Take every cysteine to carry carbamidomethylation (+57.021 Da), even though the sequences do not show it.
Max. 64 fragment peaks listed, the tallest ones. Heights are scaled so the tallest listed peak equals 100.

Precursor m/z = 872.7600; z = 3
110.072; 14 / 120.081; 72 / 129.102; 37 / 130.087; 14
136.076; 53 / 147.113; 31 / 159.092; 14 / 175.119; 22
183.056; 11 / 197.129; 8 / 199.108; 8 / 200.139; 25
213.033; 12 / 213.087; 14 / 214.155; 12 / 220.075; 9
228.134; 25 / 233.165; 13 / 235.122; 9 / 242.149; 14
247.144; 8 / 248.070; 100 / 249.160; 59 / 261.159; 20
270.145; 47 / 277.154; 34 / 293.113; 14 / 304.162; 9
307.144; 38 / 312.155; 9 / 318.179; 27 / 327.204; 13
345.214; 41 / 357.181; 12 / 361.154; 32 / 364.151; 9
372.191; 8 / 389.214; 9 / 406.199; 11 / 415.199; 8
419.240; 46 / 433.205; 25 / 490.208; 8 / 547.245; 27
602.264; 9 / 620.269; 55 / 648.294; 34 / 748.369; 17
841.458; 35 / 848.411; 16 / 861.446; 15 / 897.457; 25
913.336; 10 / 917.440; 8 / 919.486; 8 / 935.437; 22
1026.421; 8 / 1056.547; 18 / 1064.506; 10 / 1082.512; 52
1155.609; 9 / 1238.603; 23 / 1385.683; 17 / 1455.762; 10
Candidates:
1. GTPHDEEM(ox)ILFLENLLKPTDCK | 90%
Chemical formula: C114H182N28O38S2 | Calculated mass: 2615.2611 Da | Share of listed intensity explained: 25% | Backbone bonds with an ion: 7 of 21 | Organism: Spodoptera frugiperda | Stretches of unproven order: G1-M8, L10-L15, P18-D20
Identified fragments: [(147.113, "y1"), (307.144, "y2"), (620.269, "y5"), (748.369, "y6"), (861.446, "y7"), (913.336, "b8"), (1026.421, "b9"), (129.102, "y1-H2O"), (130.087, "y1-NH3"), (602.264, "y5-H2O"), (490.208, "b5-H2O"), (228.134, "a3"), (327.204, "internal-KPT"), (110.072, "imm H"), (120.081, "imm F")]

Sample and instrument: Organisms in this study: Spodoptera frugiperda and Trichoplusia ni. Recorded for this sample: strain: Sf21; material: cells; extract: tryptic peptides, high pH reversed-phase prefractionated; method: MaxQuant Andromeda peak list, HCD FTMS. Digest: trypsin. Multiply charged fragments may be listed at their singly charged m/z, since the data were charge-deconvoluted.